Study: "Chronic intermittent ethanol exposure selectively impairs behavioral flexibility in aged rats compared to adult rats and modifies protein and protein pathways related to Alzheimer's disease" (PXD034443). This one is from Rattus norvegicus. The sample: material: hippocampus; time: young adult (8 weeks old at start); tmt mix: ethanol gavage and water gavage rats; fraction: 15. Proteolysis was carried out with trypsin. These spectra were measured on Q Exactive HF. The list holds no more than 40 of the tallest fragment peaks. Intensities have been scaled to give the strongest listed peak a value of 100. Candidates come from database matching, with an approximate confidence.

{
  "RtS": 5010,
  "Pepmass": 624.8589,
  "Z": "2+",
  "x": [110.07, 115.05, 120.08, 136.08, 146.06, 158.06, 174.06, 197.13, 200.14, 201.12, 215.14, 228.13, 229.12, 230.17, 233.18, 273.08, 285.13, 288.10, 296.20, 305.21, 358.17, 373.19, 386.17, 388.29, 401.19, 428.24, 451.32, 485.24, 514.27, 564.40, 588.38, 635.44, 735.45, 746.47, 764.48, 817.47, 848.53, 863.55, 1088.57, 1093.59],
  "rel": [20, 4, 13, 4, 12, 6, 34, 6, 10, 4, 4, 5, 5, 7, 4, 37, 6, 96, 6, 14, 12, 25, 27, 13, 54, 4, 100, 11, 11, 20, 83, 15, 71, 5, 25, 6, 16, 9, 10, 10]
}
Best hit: [Acetyl]-MNLIFHK[TMTpro]
Assignment confidence: 99%
Other possibilities: nothing close
PTMs: acetylation on the N-terminus and a TMTpro tag on K7; Calculated monoisotopic mass: 1247.7021 Da; Observed mass: 1247.703 Da
Explained peaks: 451.32 [y1]; 288.10 [b2]; 588.38 [y2]; 735.45 [y3]; 401.19 [b3]; 174.06 [b1]; 373.19 [a3]; 110.07 [H immonium]; 848.53 [y4]; 305.21 [intact tag]; 120.08 [F immonium]; 146.06 [a1]; 514.27 [b4]; 200.14 [int NL-CO]; 285.13 [int FH]; 228.13 [int NL]